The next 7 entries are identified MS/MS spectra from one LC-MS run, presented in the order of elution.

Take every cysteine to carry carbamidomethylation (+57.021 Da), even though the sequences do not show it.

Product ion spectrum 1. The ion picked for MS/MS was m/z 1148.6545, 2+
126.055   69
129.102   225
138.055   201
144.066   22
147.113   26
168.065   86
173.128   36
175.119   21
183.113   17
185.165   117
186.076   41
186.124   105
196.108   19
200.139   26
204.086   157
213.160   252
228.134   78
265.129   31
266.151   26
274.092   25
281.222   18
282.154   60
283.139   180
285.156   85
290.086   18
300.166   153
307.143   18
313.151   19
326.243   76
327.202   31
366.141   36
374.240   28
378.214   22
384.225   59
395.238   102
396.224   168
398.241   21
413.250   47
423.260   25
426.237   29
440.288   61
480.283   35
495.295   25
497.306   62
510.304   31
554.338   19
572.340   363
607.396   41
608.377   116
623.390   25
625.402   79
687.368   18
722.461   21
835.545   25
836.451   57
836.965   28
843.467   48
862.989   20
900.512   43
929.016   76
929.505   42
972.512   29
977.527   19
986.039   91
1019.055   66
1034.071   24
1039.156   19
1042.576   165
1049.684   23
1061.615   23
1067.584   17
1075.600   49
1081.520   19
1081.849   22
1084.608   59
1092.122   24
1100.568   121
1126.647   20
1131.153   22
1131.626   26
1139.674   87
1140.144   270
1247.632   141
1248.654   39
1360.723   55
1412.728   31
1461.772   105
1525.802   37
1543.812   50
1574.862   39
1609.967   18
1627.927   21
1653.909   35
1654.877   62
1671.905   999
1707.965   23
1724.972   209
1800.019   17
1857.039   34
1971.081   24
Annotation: 1671.905 -> y14, 572.340 -> y5, 1140.144 -> parent-17^2, 213.160 -> b2, 129.102 -> y1-18, 1724.972 -> b15, 1042.576 -> y18^2, 300.166 -> NGK internal, 1247.632 -> y10, 1100.568 -> y9, 185.165 -> a2, 608.377 -> b6-17, 1461.772 -> y12, 186.124 -> GK internal, 986.039 -> y17^2, 285.156 -> ING internal, 625.402 -> b6, 228.134 -> IN internal, 929.016 -> y16^2, 326.243 -> b3, 1019.055 -> b18^2, 497.306 -> b5, 1654.877 -> y14-17, 440.288 -> b4, 384.225 -> VING internal, 836.451 -> y14^2, 1360.723 -> y11, 1075.600 -> b19^2, 843.467 -> y7, 413.250 -> INGK internal, 900.512 -> y15^2, 607.396 -> b6-18, 1574.862 -> y13, 480.283 -> b5-17, 1653.909 -> y14-18, 1857.039 -> y16, 327.202 -> VIN internal, 426.237 -> PTNI internal, 972.512 -> y8, 374.240 -> y3, 147.113 -> y1, 200.139 -> IN-28 internal, 423.260 -> b4-17, 835.545 -> b8, 1971.081 -> y17, 1092.122 -> y19^2, 1034.071 -> y18-17^2, 1707.965 -> b15-17, 1049.684 -> b10, 722.461 -> b7, 862.989 -> b15^2, 977.527 -> y17-17^2, 313.151 -> PTN internal, 554.338 -> y5-18, 687.368 -> y6, 1609.967 -> b14, 1800.019 -> y15
Candidate sequences: {"LVINGKPITIFQERDPTNIK": 0.99}
Monoisotopic mass: 2295.2951 Da | Bond coverage: 18 of 19 | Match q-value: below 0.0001

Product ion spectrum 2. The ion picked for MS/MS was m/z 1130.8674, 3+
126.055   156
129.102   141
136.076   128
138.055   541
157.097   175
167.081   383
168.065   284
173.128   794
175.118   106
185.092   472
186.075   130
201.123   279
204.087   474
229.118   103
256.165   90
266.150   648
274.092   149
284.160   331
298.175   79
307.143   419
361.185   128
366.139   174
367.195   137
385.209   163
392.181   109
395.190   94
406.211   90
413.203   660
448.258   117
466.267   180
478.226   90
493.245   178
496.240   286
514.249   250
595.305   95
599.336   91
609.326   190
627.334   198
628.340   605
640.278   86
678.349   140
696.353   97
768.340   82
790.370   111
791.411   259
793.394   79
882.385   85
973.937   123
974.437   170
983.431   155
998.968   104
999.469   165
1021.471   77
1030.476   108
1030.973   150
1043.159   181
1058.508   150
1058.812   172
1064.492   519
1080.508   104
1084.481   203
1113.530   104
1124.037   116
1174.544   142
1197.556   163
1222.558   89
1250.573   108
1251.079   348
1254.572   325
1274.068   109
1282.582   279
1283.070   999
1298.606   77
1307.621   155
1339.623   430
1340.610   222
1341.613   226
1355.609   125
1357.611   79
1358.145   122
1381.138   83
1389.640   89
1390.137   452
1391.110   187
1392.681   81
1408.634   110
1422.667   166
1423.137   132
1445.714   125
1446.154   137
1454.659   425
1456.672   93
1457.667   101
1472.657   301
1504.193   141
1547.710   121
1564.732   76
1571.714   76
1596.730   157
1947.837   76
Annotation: 173.128 -> a2, 413.203 -> PSVE internal, 266.150 -> PSV-18 internal, 307.143 -> y2, 284.160 -> PSV internal, 201.123 -> b2, 1282.582 -> y23^2, 514.249 -> PSVET internal, 1084.481 -> y9, 627.334 -> PSVETL internal, 466.267 -> b5-18, 493.245 -> y4, 974.437 -> y17^2 M+1, 385.209 -> b4, 1197.556 -> y10, 983.431 -> y8, 1030.973 -> y18^2 M+1, 129.102 -> y1-18, 367.195 -> b4-18, 1355.609 -> y12, 973.937 -> y17^2, 1274.068 -> y23-17^2, 1030.476 -> y18^2, 1250.573 -> y23-64^2, 1457.667 -> y13 M+1, 696.353 -> b7-18, 595.305 -> b6-18, 1456.672 -> y13, 406.211 -> y3, 1389.640 -> y25^2, 640.278 -> y5, 882.385 -> y7, 1381.138 -> y25-17^2, 768.340 -> y6, 1392.681 -> y13-64, 298.175 -> b3, 1298.606 -> y11, 1021.471 -> y18-18^2
Candidate sequences: {"SLPSVETLGCTSVICSDKTGTLTTNQM(ox)SVCK": 0.98}
Monoisotopic mass: 3389.5823 Da | Bond coverage: 19 of 30 | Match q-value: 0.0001

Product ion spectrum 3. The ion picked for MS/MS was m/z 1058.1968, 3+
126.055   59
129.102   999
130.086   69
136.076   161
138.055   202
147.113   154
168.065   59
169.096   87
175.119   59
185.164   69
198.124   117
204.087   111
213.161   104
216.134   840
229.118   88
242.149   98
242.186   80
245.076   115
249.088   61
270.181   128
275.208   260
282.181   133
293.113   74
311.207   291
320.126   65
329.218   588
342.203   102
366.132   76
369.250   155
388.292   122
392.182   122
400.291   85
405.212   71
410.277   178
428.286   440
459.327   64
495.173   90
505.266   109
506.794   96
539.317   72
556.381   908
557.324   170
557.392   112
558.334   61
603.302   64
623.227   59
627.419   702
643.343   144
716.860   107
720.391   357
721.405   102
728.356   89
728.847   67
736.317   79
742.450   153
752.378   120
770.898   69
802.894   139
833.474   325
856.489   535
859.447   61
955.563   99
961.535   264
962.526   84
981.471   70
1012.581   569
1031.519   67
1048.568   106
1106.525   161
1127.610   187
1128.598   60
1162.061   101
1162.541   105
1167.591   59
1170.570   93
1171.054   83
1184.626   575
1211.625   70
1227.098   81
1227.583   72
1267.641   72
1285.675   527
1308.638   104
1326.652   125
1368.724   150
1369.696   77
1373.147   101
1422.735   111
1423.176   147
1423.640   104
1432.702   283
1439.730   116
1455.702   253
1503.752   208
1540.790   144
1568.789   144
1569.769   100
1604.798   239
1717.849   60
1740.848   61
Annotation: 129.102 -> y1-18, 556.381 -> y5, 216.134 -> b2, 627.419 -> y6, 329.218 -> b3, 1184.626 -> y12, 1012.581 -> y10, 856.489 -> y8, 1285.675 -> y13, 428.286 -> b4, 720.391 -> b6, 833.474 -> b7, 311.207 -> b3-18, 1432.702 -> y14, 961.535 -> b8, 275.208 -> y2, 1455.702 -> b12, 1604.798 -> y16, 1503.752 -> y15, 1127.610 -> y11, 410.277 -> b4-18, 557.324 -> b5, 1106.525 -> y21^2, 136.076 -> imm Y, 147.113 -> y1, 742.450 -> y7, 1540.790 -> a13, 1568.789 -> b13, 643.343 -> y13^2, 802.894 -> y16^2, 282.181 -> PAL internal, 270.181 -> y5-17^2, 1326.652 -> b11, 388.292 -> y3, 392.182 -> VEY internal, 752.378 -> y15^2, 198.124 -> b2-18, 245.076 -> DE internal, 505.266 -> IVEY internal, 716.860 -> y14^2, 1048.568 -> b9, 1308.638 -> y24^2, 213.161 -> IV internal, 342.203 -> IVE internal, 1373.147 -> y25^2, 955.563 -> y9, 242.149 -> LQ internal, 506.794 -> y10^2, 1170.570 -> y22^2, 495.173 -> SYDE internal, 728.356 -> b12^2, 229.118 -> VE internal, 169.096 -> AP internal, 400.291 -> a4, 1227.098 -> y23^2, 242.186 -> KI internal, 366.132 -> SYD internal, 293.113 -> EY internal, 539.317 -> b5-18, 405.212 -> YLQ internal, 1211.625 -> b10, 981.471 -> y19^2, 185.164 -> IV-28 internal, 130.086 -> y1-17, 770.898 -> y16-64^2, 320.126 -> TAM(ox) internal, 459.327 -> y4, 1740.848 -> b15, 249.088 -> M(ox)T internal, 859.447 -> y17^2, 1167.591 -> y12-17
Candidate sequences: {"SKIVEYLQSYDEITAM(ox)TGDGVNDAPALKK": 0.99}
Monoisotopic mass: 3171.5646 Da | Bond coverage: 27 of 28 | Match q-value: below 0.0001

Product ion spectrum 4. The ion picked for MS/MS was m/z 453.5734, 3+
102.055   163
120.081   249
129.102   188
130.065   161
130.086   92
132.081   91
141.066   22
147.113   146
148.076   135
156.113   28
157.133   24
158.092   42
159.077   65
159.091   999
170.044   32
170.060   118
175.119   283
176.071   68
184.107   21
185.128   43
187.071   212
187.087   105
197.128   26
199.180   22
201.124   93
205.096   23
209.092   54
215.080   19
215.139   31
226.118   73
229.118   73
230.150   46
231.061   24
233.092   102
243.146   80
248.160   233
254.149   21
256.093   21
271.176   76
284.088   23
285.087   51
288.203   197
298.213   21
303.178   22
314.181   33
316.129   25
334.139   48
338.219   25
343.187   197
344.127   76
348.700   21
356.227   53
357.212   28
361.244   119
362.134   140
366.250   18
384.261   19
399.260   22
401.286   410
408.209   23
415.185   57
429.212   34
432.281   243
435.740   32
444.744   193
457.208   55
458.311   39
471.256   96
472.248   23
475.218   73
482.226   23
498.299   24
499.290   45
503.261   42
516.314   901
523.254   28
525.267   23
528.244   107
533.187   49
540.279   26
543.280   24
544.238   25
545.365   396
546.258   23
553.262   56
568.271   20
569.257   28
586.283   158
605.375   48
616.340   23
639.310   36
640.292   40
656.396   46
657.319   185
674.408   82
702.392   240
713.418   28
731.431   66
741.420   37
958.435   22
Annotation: 159.091 -> imm W, 516.314 -> y4, 401.286 -> y3, 175.119 -> y1, 702.392 -> y5, 187.071 -> DA internal, 288.203 -> y2, 343.187 -> y5-17^2, 657.319 -> b6, 586.283 -> b5, 471.256 -> b4, 201.124 -> LD-28 internal, 243.146 -> b2, 271.176 -> y2-17, 229.118 -> LD internal, 226.118 -> b2-17, 159.077 -> DA-28 internal, 415.185 -> LDDA internal, 356.227 -> b3, 499.290 -> y4-17, 158.092 -> y1-17, 640.292 -> b6-17, 639.310 -> b6-18, 569.257 -> b5-17, 357.212 -> KLD internal, 338.219 -> b3-18, 231.061 -> DD internal, 498.299 -> y4-18, 568.271 -> b5-18, 384.261 -> y3-17
Candidate sequences: {"NKLDDAWDLLR": 0.99}
Monoisotopic mass: 1357.6990 Da | Bond coverage: 9 of 10 | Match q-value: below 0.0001

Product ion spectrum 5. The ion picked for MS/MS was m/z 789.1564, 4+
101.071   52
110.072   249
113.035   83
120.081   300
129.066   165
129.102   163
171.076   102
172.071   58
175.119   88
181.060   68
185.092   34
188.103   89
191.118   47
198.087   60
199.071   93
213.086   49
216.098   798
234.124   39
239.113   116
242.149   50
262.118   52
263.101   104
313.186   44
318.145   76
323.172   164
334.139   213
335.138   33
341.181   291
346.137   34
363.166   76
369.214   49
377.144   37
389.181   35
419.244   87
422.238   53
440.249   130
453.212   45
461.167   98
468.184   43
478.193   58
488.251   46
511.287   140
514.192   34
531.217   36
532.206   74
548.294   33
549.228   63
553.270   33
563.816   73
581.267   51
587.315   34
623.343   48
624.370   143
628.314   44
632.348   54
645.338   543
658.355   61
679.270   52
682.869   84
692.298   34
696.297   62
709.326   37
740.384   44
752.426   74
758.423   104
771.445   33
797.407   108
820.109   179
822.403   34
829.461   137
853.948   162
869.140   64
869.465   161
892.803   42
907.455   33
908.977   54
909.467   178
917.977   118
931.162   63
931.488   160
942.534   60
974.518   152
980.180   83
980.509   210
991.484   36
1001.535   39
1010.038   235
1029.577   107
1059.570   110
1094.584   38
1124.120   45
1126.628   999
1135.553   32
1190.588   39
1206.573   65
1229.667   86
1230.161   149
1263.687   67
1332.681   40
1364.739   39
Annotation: 1126.628 -> y10, 216.098 -> b2, 645.338 -> y5, 120.081 -> imm F, 341.181 -> PDK internal, 110.072 -> imm H, 1010.038 -> y18^2, 334.139 -> FDA internal, 980.509 -> y26^3 M+1, 820.109 -> y22^3, 909.467 -> y16-17^2, 323.172 -> y5^2, 853.948 -> y15^2, 974.518 -> y17^2, 1230.161 -> y22^2 M+1, 624.370 -> PDKVAI internal, 511.287 -> PDKVA internal, 829.461 -> y7, 440.249 -> PDKV internal, 917.977 -> y16^2, 239.113 -> TH internal, 1059.570 -> y19^2, 797.407 -> y14^2, 1029.577 -> y9, 758.423 -> y6, 263.101 -> FD internal, 461.167 -> b4-17, 199.071 -> b2-17, 188.103 -> a2, 175.119 -> y1, 419.244 -> y3, 1229.667 -> y22^2, 682.869 -> y12^2, 980.180 -> y26^3, 363.166 -> b3, 532.206 -> b5-17, 563.816 -> y10^2, 1263.687 -> y11, 1206.573 -> b11, 869.140 -> y23^3, 931.162 -> y25^3, 549.228 -> b5, 696.297 -> b6, 198.087 -> b2-18, 942.534 -> y8, 478.193 -> b4, 632.348 -> y11^2, 908.977 -> y16-18^2, 679.270 -> b6-17, 101.071 -> imm Q, 262.118 -> NF internal, 242.149 -> IQ internal, 213.086 -> PD internal, 369.214 -> PSLA internal, 623.343 -> y11-18^2, 488.251 -> FPDK internal, 313.186 -> AIQ internal, 628.314 -> y5-17, 740.384 -> y13^2, 468.184 -> NDTH internal, 892.803 -> y24^3, 1364.739 -> y12, 1001.535 -> y18-17^2, 234.124 -> NF-28 internal, 377.144 -> NFD internal, 531.217 -> b5-18, 185.092 -> PS internal, 346.137 -> b3-17, 1135.553 -> b10
Candidate sequences: {"TNFDAFPDKVAIQLNDTHPSLAIPELMR": 0.99}
Monoisotopic mass: 3152.5965 Da | Bond coverage: 22 of 27 | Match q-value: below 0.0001

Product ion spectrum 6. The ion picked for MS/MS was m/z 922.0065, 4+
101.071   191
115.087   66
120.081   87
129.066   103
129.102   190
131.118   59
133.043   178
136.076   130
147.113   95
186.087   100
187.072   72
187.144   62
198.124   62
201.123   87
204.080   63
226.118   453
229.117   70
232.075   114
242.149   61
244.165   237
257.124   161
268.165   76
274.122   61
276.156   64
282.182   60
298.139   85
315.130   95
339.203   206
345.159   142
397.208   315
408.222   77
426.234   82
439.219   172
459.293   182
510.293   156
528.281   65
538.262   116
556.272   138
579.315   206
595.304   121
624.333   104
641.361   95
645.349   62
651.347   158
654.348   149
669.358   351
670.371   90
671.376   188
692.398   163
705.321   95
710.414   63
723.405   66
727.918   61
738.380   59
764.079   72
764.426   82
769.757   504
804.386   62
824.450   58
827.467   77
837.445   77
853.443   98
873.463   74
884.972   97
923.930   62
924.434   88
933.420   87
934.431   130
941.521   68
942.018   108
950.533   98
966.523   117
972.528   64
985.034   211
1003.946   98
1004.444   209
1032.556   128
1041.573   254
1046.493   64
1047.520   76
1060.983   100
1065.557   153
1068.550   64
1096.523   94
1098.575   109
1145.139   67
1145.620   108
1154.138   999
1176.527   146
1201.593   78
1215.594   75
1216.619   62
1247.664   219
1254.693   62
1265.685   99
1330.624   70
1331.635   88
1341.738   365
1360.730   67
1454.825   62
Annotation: 1154.138 -> y22^2, 769.757 -> y22^3, 226.118 -> PQ internal, 1341.738 -> y13, 669.358 -> b8, 397.208 -> PALD internal, 1041.573 -> y20^2, 244.165 -> y2, 1247.664 -> b14-18, 985.034 -> y19^2, 339.203 -> IPQ internal, 101.071 -> a2, 129.102 -> y1-18, 671.376 -> y13^2, 459.293 -> y4, 651.347 -> b8-18, 510.293 -> PALDL internal, 1065.557 -> b12, 654.348 -> PQLSLD internal, 556.272 -> b7, 1032.556 -> y20-18^2, 538.262 -> b7-18, 1145.620 -> y22-17^2, 942.018 -> y18^2 M+1, 129.066 -> b2, 186.087 -> b3, 1265.685 -> b14, 950.533 -> b11, 884.972 -> y17^2, 315.130 -> b4, 641.361 -> a8, 147.113 -> y1, 201.123 -> LS internal, 426.234 -> SIPQ internal, 837.445 -> b10, 827.467 -> y16^2, 873.463 -> y8, 187.072 -> GE internal, 229.117 -> LD internal, 941.521 -> y18^2, 1145.139 -> y22-18^2, 1360.730 -> b15-18, 528.281 -> a7, 972.528 -> y9, 645.349 -> y6, 198.124 -> PQ-28 internal, 1454.825 -> y14, 727.918 -> y14^2, 242.149 -> QL internal, 282.182 -> LPA internal
Candidate sequences: {"GAGEAGLLPALDLSIPQLSLDAQLPSGKVEVADSKPK": 0.99}
Monoisotopic mass: 3683.9986 Da | Bond coverage: 23 of 36 | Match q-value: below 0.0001

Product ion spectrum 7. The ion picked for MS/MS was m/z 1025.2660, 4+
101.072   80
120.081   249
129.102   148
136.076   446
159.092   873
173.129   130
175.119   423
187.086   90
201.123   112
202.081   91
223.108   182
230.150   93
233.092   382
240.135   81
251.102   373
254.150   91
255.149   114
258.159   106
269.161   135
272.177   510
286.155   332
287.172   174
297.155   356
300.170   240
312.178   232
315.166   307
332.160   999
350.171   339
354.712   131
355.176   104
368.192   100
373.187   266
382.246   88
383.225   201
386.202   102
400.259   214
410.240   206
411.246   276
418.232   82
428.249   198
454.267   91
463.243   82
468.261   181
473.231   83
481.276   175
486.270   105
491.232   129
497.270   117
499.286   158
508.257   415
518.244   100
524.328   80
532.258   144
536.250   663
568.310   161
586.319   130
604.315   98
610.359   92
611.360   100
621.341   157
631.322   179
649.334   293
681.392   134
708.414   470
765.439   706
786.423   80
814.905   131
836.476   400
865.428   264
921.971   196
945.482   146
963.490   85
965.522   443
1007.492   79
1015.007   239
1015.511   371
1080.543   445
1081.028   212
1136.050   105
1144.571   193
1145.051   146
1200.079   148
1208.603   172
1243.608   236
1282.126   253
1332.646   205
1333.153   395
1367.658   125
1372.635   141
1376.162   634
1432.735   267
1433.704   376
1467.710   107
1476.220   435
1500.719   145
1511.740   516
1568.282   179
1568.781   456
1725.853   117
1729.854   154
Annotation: 332.160 -> b3-18, 159.092 -> imm W, 765.439 -> y7, 536.250 -> b4, 1376.162 -> y23^2, 1511.740 -> y26^2, 272.177 -> WI-28 internal, 708.414 -> y6, 1568.781 -> y27^2 M+1, 136.076 -> imm Y, 1080.543 -> y10, 965.522 -> y9, 1476.220 -> y25^2, 175.119 -> y1, 508.257 -> a4, 836.476 -> y8, 1333.153 -> y22^2 M+1, 233.092 -> b2-18, 251.102 -> b2, 1015.511 -> y17^2 M+1, 350.171 -> b3, 286.155 -> VW internal, 315.166 -> IGGS internal, 649.334 -> b5, 411.246 -> y3, 373.187 -> SVW internal, 865.428 -> y15^2, 1282.126 -> y21^2, 120.081 -> imm F, 300.170 -> WI internal, 1015.007 -> y17^2, 1243.608 -> y11, 312.178 -> y2, 1332.646 -> y22^2, 383.225 -> y7^2, 921.971 -> y16^2, 223.108 -> a2, 1568.282 -> y27^2, 631.322 -> b5-18, 621.341 -> a5, 1729.854 -> y15, 1200.079 -> y20-17^2, 945.482 -> b9-18, 1500.719 -> y13, 532.258 -> y10-17^2, 354.712 -> y6^2, 814.905 -> y14^2, 173.129 -> SI-28 internal, 1367.658 -> y23-17^2, 201.123 -> SI internal, 1467.710 -> y25-17^2, 258.159 -> VW-28 internal, 1136.050 -> y19-17^2, 486.270 -> SVWI internal, 355.176 -> SVW-18 internal, 386.202 -> KQE internal, 368.192 -> KQE-18 internal, 611.360 -> y5, 518.244 -> b4-18, 230.150 -> TK internal, 202.081 -> GGS internal, 963.490 -> b9, 524.328 -> y4, 101.072 -> imm Q
Candidate sequences: {"YSVWIGGSILASLSTFQQMWITKQEYDEAGPSIVHR": 0.99}
Monoisotopic mass: 4097.0357 Da | Bond coverage: 26 of 35 | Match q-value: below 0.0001

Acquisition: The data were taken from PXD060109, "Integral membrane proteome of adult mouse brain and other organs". Sample: Mus musculus. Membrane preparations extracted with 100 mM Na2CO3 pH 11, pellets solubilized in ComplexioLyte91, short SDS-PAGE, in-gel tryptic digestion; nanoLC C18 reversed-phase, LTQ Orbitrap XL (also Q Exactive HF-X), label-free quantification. Recorded for this sample: genotype: wild type; material: skeletal muscle; extract: integral membrane fraction (carbonate-extracted); time: adult. The protease here was trypsin.